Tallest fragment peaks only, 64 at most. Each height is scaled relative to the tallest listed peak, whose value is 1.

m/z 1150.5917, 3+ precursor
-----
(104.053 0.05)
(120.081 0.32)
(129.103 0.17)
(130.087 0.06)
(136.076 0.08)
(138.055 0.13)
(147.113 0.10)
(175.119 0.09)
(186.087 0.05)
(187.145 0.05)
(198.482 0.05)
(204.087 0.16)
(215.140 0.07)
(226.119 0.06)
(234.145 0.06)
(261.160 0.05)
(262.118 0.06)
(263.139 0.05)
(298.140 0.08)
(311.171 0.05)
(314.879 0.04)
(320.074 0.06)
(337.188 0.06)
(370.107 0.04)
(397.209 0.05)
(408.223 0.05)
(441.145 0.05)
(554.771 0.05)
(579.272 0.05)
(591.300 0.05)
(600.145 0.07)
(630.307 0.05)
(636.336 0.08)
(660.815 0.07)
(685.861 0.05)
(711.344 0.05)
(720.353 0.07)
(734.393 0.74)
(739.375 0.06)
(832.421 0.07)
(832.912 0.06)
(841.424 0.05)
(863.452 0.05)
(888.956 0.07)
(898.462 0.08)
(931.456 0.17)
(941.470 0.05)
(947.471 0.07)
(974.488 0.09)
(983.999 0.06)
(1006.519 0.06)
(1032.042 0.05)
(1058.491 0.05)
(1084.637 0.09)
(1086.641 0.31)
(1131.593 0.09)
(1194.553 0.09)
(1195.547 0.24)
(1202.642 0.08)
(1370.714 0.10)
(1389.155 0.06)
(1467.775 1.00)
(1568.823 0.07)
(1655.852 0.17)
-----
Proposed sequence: KAEKDEMVGANFFLTLSTPPAAALDLQEVESK - highly likely
PTMs: none | Elemental formula: C153H245N37O51S | Calculated monoisotopic mass: 3448.7436 Da | Error: +2.8 ppm | Protein: Sorting nexin-18 (SNX18, Q96RF0) | Location: 396-427 | Observed mass: 3448.753 Da | Stretches of unproven order: K1-V8, G9-F12, F13-T15, P20-A21, A23-L24, D25-Q27, E28-E30
Peaks accounted for:
-----
(104.053 0.05) [Imm-M]
(120.081 0.32) [Imm-F]
(129.103 0.17) [y(1)-H2O]
(130.087 0.06) [y(1)-NH3]
(136.076 0.08) [?]
(138.055 0.13) [?]
(147.113 0.10) [y(1)]
(175.119 0.09) [?]
(186.087 0.05) [internal-AN]
(187.145 0.05) [internal-LT-CO]
(198.482 0.05) [?]
(204.087 0.16) [?]
(215.140 0.07) [internal-LT]
(226.119 0.06) [?]
(234.145 0.06) [y(2)]
(261.160 0.05) [internal-FL]
(262.118 0.06) [internal-NF]
(263.139 0.05) [?]
(298.140 0.08) [?]
(311.171 0.05) [b(3)-H2O]
(314.879 0.04) [?]
(320.074 0.06) [?]
(337.188 0.06) [internal-PPAA]
(370.107 0.04) [?]
(397.209 0.05) [?]
(408.223 0.05) [internal-PPAAA]
(441.145 0.05) [?]
(554.771 0.05) [?]
(579.272 0.05) [?]
(591.300 0.05) [y(5)]
(600.145 0.07) [?]
(630.307 0.05) [?]
(636.336 0.08) [?]
(660.815 0.07) [b(12) 2+]
(685.861 0.05) [y(13) 2+]
(711.344 0.05) [?]
(720.353 0.07) [?]
(734.393 0.74) [y(14) 2+]
(739.375 0.06) [?]
(832.421 0.07) [b(15)-H2O 2+]
(832.912 0.06) [b(15)-NH3 2+]
(841.424 0.05) [b(15) 2+]
(863.452 0.05) [?]
(888.956 0.07) [b(16)-H2O 2+]
(898.462 0.08) [?]
(931.456 0.17) [b(8)]
(941.470 0.05) [b(17) 2+]
(947.471 0.07) [y(8)]
(974.488 0.09) [?]
(983.999 0.06) [?]
(1006.519 0.06) [?]
(1032.042 0.05) [?]
(1058.491 0.05) [?]
(1084.637 0.09) [?]
(1086.641 0.31) [?]
(1131.593 0.09) [y(10)]
(1194.553 0.09) [?]
(1195.547 0.24) [?]
(1202.642 0.08) [y(11)]
(1370.714 0.10) [y(13)]
(1389.155 0.06) [?]
(1467.775 1.00) [y(14)]
(1568.823 0.07) [y(15)]
(1655.852 0.17) [y(16)]
-----

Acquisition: Taxon: Homo sapiens. Sample details: material: kidney tissue; method: LC-MS/MS, Q Exactive HF. The proteins had been digested by trypsin. Ions fragmented via HCD.